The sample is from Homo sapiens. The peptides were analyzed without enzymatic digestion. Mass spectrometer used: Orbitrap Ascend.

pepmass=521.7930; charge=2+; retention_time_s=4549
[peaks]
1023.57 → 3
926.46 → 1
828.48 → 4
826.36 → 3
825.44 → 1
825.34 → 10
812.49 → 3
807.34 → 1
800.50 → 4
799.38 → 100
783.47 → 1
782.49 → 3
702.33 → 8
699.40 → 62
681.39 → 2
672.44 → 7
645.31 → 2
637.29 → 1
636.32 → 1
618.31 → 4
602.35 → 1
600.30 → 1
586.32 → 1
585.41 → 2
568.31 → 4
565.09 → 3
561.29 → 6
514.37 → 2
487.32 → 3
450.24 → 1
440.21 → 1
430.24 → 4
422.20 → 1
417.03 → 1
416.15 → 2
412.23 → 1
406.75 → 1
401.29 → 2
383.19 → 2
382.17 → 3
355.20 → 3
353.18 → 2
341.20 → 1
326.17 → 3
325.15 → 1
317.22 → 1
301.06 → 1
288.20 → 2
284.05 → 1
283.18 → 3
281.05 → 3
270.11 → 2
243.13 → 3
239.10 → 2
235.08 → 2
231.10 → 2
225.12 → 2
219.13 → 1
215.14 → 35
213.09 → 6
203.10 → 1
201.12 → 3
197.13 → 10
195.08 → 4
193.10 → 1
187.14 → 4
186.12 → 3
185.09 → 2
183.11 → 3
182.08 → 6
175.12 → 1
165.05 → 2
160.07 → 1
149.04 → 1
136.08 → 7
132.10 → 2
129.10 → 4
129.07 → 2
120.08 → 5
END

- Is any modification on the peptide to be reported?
  Modifications to report: none.

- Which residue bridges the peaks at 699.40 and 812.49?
  The gap equals 113.09 and corresponds to leucine or isoleucine (L/I), which has a residue mass of 113.08.

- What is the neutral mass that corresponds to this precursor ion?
  Using (m/z − 1.00728) × 2, the mass is 1041.571 Da.

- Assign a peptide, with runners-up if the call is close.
  - ETIPDGIGKL: almost certain

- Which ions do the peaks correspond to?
  - 132.10: y1
- 203.10: a2
- 213.09: b2-H2O
- 231.10: b2
- 270.11: int. PDG
- 317.22: y3
- 326.17: b3-H2O
- 341.20: y7-H2O 2+
- 383.19: int. IPDG
- 406.75: y8 2+
- 440.21: int. PDGIG
- 487.32: y5
- 568.31: int. PDGIGK
- 602.35: y6
- 681.39: y7-H2O
- 699.40: y7
- 812.49: y8

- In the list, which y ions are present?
  y1, y3, y5, y6, y7 and y8.

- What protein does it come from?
  Leucine-rich repeat-containing protein 1 (LRRC1, Q9BTT6), residues 256 to 265.

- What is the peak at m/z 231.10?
  m/z 231.10 is b2: the first 2 residues (ET), charge 1+.

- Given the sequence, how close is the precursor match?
  Calculation gives m/z 521.7926, hence an error of +0.8 ppm.